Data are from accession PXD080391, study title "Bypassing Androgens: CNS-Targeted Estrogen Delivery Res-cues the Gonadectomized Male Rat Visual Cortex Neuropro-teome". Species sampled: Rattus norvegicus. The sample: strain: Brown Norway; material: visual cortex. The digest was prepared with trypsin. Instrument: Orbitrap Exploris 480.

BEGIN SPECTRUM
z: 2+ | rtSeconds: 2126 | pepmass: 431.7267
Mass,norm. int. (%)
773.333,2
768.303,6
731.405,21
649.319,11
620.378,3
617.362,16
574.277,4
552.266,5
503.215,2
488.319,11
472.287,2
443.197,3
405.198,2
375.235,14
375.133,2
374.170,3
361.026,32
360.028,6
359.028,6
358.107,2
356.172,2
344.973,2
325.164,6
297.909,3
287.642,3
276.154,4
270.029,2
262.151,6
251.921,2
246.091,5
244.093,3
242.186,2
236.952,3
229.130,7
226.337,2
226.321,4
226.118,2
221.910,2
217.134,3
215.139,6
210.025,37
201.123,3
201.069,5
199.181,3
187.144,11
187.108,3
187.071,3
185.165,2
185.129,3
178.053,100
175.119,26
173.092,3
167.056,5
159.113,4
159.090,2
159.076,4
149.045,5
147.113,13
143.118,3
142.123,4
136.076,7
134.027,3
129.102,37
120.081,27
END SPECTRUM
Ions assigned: 175.119 [y1+]; 731.405 [y6+]; 375.235 [y3+]; 488.319 [y4+]; 262.151 [y2+]; 358.107 [b3-NH3+]; 375.133 [b3+]
Proposed peptides:
  MDQIISR [98%]
PTMs: none | Chemical formula: C35H63N11O12S | Monoisotopic mass: 861.4378 Da | Error: +1.2 ppm | Share of listed intensity explained: 15% | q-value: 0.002 | Residues whose order the peaks leave open: D2-Q3